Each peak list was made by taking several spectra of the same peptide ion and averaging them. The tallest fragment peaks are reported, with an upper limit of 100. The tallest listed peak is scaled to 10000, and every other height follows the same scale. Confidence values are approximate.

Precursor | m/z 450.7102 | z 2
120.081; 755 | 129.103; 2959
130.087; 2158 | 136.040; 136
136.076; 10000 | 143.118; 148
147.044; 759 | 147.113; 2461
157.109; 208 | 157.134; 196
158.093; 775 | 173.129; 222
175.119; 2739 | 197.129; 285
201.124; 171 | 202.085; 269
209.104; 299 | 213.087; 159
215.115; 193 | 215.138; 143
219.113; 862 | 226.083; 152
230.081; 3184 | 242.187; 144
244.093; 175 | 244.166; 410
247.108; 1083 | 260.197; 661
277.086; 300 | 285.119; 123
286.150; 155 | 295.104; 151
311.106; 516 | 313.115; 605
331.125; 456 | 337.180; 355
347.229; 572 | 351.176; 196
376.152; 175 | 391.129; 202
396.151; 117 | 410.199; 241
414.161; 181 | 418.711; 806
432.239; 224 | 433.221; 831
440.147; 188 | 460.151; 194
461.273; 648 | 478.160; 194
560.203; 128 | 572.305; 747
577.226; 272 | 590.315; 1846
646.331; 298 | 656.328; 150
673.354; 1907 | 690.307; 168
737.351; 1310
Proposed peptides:
#1 YM(ox)ENSLK | 99%
Chemical formula: C38H61N9O14S
Cleavages seen: 6 of 6
Protein: FKBP-type peptidyl-prolyl cis-trans isomerase FkpA (fkpA, P45523)
Residues: 59-65
Organism: Escherichia coli
Residues whose order the peaks leave open: none
Assignments: 147.11 [y1], 260.20 [y2], 347.23 [y3], 461.27 [y4], 590.32 [y5], 737.35 [y6], 311.11 [b2], 440.15 [b3], 129.10 [y1-H2O], 130.09 [y1-NH3], 242.19 [y2-H2O], 572.31 [y5-H2O], 673.35 [y6-CH4SO], 247.11 [b2-CH4SO], 376.15 [b3-CH4SO], 577.23 [b5-CH4SO], 690.31 [b6-CH4SO], 418.71 [p-CH4SO²⁺], 173.13 [internal SL-CO], 201.12 [internal SL], 202.09 [internal NS], 226.08 [internal EN-H2O], 244.09 [internal EN], 277.09 [internal M(ox)E], 313.12 [internal ENS-H2O], 331.13 [internal ENS], 391.13 [internal M(ox)EN], 478.16 [internal M(ox)ENS], 136.08 [imm. Y]

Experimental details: The sample material stems from Escherichia coli. The method of fragmentation was HCD.